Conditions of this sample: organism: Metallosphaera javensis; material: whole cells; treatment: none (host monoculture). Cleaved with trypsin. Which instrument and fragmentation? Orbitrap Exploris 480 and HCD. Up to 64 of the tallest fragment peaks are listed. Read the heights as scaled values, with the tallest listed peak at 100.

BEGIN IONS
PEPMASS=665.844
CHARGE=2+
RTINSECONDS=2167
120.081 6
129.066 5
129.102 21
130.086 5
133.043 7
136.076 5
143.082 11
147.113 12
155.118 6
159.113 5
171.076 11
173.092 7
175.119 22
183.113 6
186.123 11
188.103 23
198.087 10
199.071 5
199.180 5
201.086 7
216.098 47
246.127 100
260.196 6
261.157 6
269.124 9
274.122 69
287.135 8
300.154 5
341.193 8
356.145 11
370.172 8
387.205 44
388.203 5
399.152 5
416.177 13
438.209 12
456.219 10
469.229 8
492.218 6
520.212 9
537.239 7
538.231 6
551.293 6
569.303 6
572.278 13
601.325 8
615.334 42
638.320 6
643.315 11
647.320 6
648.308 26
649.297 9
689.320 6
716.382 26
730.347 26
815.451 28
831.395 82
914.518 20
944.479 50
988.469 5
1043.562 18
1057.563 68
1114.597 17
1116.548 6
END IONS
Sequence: C(cam)ILITSAGQPDR (0.99)
Cleavages seen: 8 of 11; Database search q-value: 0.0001; Observed mass: 1329.673 Da; Residues whose order the peaks leave open: C1-I2, G8-Q9, P10-D11
Peaks accounted for: y1 175.119, y5 572.278, y6 643.315, y7 730.347, y8 831.395, y10 1057.563, b2 274.122, b3 387.205, b9 944.479, y3-NH3 370.172, a1 133.043, a2 246.127, int. AG 129.066
Probable co-eluting peptide: NTAEVVTPEELK [z=2] - y1 147.113, b2 216.098, y2 260.196, b3 287.135, b4 416.177, y5 615.334, y6 716.382, y7 815.451, y8 914.518, y9 1043.562, y10 1114.597